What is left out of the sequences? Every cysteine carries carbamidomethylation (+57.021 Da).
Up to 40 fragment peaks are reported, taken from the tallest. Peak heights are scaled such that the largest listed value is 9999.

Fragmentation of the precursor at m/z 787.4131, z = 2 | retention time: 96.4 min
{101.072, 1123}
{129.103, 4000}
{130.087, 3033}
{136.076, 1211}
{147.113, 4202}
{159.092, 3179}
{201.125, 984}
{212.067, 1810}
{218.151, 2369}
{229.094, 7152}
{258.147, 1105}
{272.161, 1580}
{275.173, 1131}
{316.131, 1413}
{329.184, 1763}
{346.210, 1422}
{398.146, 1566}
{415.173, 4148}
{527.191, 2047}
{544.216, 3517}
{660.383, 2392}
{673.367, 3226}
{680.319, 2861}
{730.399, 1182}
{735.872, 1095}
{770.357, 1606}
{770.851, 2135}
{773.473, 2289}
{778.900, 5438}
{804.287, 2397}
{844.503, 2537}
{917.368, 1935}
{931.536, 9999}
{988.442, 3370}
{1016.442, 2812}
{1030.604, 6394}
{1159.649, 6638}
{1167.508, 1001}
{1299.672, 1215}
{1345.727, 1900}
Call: NNWEVSALSRAAQK (confident, 99%)
Modified residues: none
Intensity explained: 77%
Species: Homo sapiens
Precursor neutral mass: 1572.812 Da
Identified fragments:
Imm-Q	101.072
y1-H2O+	129.103
y1-NH3+	130.087
y1+	147.113
Imm-W	159.092
internal-LS	201.125
b2-NH3+	212.067
b2+	229.094
y2-NH3+	258.147
internal-SAL	272.161
y2+	275.173
internal-WE	316.131
y3-NH3+	329.184
y3+	346.210
b3-NH3+	398.146
b3+	415.173
b4-NH3+	527.191
b4+	544.216
y6+	660.383
y12++	673.367
y7+	773.473
precursor-NH3++	778.900
y8+	844.503
y9+	931.536
y10+	1030.604
y11+	1159.649
y12+	1345.727

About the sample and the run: Sample origin: Homo sapiens. Conditions of this sample: method: Q Exactive, LC-MS/MS. The protease used was trypsin. Fragmentation used: HCD.